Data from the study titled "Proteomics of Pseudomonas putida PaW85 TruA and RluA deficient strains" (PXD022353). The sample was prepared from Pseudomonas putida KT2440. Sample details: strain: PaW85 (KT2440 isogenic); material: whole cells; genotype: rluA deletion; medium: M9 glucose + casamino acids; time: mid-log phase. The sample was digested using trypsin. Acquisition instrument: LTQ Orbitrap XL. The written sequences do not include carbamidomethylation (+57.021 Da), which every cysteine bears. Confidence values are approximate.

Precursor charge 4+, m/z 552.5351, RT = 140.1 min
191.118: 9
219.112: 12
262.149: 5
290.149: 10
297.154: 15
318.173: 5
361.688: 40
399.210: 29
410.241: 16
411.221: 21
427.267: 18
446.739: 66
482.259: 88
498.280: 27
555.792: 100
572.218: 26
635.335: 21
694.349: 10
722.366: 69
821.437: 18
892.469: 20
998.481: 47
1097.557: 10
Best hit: GKLQPTEEDVFAAVSHVHSR
Estimated probability: 0.99
Also possible: none in contention
Modifications: none; Formula: C96H151N29O31; Calculated monoisotopic mass: 2206.1131 Da; Precursor mass error: -0.8 ppm; Cleavages seen: 11 of 19; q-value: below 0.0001; Species: Pseudomonas putida; Order taken from the database: G1-Q4, P5-D9, S19-R20
Annotated peaks: FA-28 internal 191.118 | FA internal 219.112 | y_2 262.149 | FAA internal 290.149 | y_5^2 318.173 | y_6^2 361.688 | y_3 399.210 | b_4-17 410.241 | y_7^2 411.221 | b_4 427.267 | y_8^2 446.739 | y_9^2 482.259 | y_4 498.280 | y_10^2 555.792 | PTEED internal 572.218 | y_5 635.335 | y_6 722.366 | y_7 821.437 | y_8 892.469 | b_9 998.481 | b_10 1097.557